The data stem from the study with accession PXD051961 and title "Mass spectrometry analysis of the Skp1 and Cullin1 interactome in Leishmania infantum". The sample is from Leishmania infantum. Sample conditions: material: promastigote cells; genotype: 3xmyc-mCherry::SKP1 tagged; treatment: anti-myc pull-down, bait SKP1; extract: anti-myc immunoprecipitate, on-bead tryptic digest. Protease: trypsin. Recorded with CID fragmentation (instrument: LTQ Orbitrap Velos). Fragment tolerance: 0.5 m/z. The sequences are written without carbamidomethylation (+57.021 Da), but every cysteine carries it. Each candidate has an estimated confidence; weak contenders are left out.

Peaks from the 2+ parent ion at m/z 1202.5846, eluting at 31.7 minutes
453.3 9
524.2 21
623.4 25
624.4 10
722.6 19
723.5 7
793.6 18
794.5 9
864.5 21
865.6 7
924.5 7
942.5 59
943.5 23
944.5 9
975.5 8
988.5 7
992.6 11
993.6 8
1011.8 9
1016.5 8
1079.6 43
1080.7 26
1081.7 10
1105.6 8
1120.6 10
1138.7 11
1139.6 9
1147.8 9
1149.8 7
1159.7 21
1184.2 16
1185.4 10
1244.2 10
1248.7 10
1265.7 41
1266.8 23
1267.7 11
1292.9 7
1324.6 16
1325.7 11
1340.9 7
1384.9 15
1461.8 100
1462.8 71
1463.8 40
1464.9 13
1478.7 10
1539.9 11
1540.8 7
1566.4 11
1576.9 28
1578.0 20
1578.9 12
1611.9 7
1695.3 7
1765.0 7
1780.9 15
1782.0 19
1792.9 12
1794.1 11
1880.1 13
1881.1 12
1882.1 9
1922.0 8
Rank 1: SPGLQQSEDPVWSQAAVVAYDR isolated at M+1
Confidence in the match: 0.98
Chemical formula: C105H159N29O36
Theoretical neutral mass: 2402.1503 Da
Explained intensity: 70%
Cleavages seen: 11 of 21
Organism: Leishmania infantum
Explained peaks: 453.3 [y(3)]; 623.4 [y(5)]; 624.4 [y(5) M+1]; 722.6 [y(6) or y(13)-H2O++]; 793.6 [y(7)]; 794.5 [y(7) M+1]; 864.5 [y(8)]; 865.6 [y(8) M+1]; 924.5 [b(9)-H2O]; 942.5 [b(9)]; 943.5 [b(9) M+1]; 975.5 [y(9)-NH3]; 992.6 [y(9)]; 993.6 [y(9) M+1]; 1079.6 [y(10)]; 1080.7 [y(10) M+1]; 1120.6 [b(11)-H2O]; 1138.7 [b(11)]; 1139.6 [b(11) M+1]; 1149.8 [y(21)-H2O++]; 1248.7 [y(11)-NH3]; 1265.7 [y(11)]; 1266.8 [y(11) M+1]; 1324.6 [b(12)]; 1325.7 [b(12) M+1]; 1461.8 [y(13)]; 1462.8 [y(13) M+1]; 1539.9 [b(14)]; 1540.8 [b(14) M+1]; 1576.9 [y(14)]; 1578.0 [y(14) M+1]; 1780.9 [b(17)]; 1782.0 [b(17) M+1]; 1792.9 [y(16)]; 1880.1 [b(18)]; 1881.1 [b(18) M+1]